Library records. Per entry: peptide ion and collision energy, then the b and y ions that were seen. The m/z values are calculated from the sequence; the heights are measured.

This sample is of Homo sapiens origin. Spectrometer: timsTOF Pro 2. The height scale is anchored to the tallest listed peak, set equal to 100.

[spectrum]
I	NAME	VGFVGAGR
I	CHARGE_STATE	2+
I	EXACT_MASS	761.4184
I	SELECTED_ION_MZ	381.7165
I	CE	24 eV
304.166 → 46 "b3"
360.199 → 51 "y4"
459.267 → 66 "y5"
606.336 → 49 "y6"
663.357 → 100 "y7"

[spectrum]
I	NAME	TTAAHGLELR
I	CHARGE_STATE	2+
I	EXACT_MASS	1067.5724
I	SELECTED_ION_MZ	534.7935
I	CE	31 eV
203.103 → 26 "b2"
274.140 → 28 "b3"
288.203 → 26 "y2"
345.177 → 14 "b4"
417.246 → 11 "y3"
482.236 → 24 "b5"
530.330 → 3 "y4"
539.257 → 36 "b6"
587.351 → 100 "y5"
652.341 → 6 "b7"
724.410 → 71 "y6"
781.384 → 13 "b8"
795.447 → 33 "y7"
866.484 → 43 "y8"
894.468 → 16 "b9"
967.532 → 11 "y9"

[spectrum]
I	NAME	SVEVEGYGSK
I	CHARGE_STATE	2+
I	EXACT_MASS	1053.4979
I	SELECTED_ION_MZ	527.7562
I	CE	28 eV
316.150 → 20 "b3"
511.251 → 41 "y5"
640.294 → 68 "y6"
739.362 → 38 "y7"
868.405 → 100 "y8"

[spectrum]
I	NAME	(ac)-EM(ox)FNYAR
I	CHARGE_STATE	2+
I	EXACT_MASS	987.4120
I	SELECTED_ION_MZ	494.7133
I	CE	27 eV
246.156 → 44 "y2"
409.219 → 100 "y3"
466.164 → 54 "b3"
523.262 → 67 "y4"
580.207 → 39 "b4"
670.331 → 63 "y5"
743.271 → 20 "b5"

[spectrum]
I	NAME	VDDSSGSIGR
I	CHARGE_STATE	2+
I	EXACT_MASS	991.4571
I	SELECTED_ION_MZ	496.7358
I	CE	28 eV
215.103 → 3 "b2"
232.140 → 5 "y2"
330.130 → 11 "b3"
345.224 → 3 "y3"
417.162 → 7 "b4"
432.257 → 7 "y4"
489.278 → 32 "y5"
504.194 → 4 "b5"
561.215 → 4 "b6"
576.310 → 55 "y6"
648.247 → 2 "b7"
663.342 → 46 "y7"
761.331 → 1 "b8"
778.369 → 100 "y8"
893.396 → 78 "y9"

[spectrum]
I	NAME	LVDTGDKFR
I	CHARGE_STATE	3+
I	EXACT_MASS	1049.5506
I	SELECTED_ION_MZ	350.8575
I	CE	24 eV
283.158 → 17 "y4++"
311.669 → 26 "y5++"
322.187 → 10 "y2"
328.187 → 11 "b3"
362.193 → 17 "y6++"
419.706 → 34 "y7++"
450.282 → 33 "y3"
469.241 → 12 "y8++"
565.309 → 34 "y4"
622.331 → 100 "y5"
723.378 → 56 "y6"
838.405 → 75 "y7"

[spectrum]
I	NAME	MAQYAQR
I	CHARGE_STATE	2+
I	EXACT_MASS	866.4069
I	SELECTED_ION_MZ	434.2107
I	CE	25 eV
331.143 → 29 "b3"
374.215 → 100 "y3"
537.278 → 81 "y4"
665.337 → 59 "y5"
736.374 → 80 "y6"

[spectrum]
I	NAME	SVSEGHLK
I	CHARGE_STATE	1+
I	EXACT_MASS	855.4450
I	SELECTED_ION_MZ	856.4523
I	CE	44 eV
397.256 → 71 "y3"
454.277 → 21 "y4"
583.320 → 83 "y5"
597.263 → 100 "b6"
670.352 → 53 "y6"
710.347 → 74 "b7"